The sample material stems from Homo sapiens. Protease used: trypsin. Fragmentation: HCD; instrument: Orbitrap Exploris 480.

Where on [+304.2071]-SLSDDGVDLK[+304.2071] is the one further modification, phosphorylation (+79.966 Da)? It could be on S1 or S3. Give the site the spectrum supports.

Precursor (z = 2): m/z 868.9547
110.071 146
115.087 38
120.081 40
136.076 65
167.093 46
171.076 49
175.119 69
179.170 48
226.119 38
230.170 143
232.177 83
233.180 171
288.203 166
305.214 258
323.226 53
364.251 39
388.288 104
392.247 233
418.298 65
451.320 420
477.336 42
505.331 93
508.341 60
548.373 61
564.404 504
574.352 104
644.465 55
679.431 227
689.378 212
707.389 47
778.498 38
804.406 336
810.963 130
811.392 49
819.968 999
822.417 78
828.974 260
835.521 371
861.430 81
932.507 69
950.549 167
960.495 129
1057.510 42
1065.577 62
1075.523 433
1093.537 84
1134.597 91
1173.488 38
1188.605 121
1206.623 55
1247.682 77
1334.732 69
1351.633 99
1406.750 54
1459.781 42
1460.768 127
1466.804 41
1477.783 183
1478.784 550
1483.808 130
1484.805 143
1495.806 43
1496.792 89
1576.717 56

The modification is located at S3, i.e. [+304.2071]-SLS[+79.9663]DDGVDLK[+304.2071]. The observation of b(1) at 392.247 and b(2) at 505.331 is consistent with S3 and inconsistent with S1.

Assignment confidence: confident, 99%
Fragment matches: 819.968 [precursor-H3PO4++], 564.404 [y(2)], 1075.523 [b(8)-H3PO4], 451.320 [y(1)], 835.521 [y(5)], 804.406 [b(5)-H3PO4], 305.214 [tag ion], 392.247 [b(1)], 679.431 [y(3)], 689.378 [b(4)-H3PO4], 950.549 [y(6)], 960.495 [b(7)-H3PO4], 1188.605 [b(9)-H3PO4], 574.352 [b(3)-H3PO4], 505.331 [b(2)], 1134.597 [y(8)-H3PO4], 861.430 [b(6)-H3PO4], 1247.682 [y(9)-H3PO4], 1065.577 [y(7)], 477.336 [a(2)], 364.251 [a(1)], 778.498 [y(4)]